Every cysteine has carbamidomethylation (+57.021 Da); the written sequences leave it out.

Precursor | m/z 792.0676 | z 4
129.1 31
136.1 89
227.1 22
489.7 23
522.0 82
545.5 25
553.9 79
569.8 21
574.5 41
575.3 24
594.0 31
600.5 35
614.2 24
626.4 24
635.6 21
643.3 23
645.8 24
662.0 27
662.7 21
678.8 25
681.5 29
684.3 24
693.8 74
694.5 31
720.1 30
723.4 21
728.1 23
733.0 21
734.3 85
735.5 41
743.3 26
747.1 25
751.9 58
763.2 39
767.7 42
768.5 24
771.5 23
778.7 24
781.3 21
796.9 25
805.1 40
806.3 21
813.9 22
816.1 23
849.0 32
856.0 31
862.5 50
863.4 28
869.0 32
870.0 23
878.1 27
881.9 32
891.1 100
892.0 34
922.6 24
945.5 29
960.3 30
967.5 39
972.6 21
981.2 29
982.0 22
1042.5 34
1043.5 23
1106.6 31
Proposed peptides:
1. S(ph)DEEHTFETADAGSS(ph)ATYPM(ox)QCSALRK (confidence 0.20)
2. S(ph)DEEHTFETADAGS(ph)SATYPM(ox)QCSALRK (confidence 0.15)
3. SDEEHT(ph)FETADAGSS(ph)ATYPM(ox)QCSALRK (confidence 0.10)
4. S(ph)DEEHTFETADAGSSAT(ph)YPM(ox)QCSALRK (confidence 0.10)
These differ only in where the modification sits.
Precursor neutral mass: 3164.241 Da
Labelled peaks (top candidate): y1-H2O 129.1, imm(Y) 136.1, y9^2 553.9, y5 574.5, b10^2 614.2, y10^2 635.6, y6 734.3, y6 M+1 735.5, p-H3PO4^4 767.7, y13^2 805.1, b15-H3PO4^2 813.9, y7 862.5, y7 M+1 863.4, y9 1106.6

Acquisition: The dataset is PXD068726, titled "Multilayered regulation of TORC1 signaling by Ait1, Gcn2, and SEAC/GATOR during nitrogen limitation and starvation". The sample was obtained from Saccharomyces cerevisiae. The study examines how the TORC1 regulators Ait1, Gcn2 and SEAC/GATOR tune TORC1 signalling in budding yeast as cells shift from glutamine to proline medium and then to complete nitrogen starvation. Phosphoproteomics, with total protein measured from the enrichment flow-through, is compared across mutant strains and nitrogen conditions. Digestion was done with trypsin. Spectra were acquired on Orbitrap Fusion Lumos. Low-resolution MS/MS; allow 0.5 m/z on fragment masses.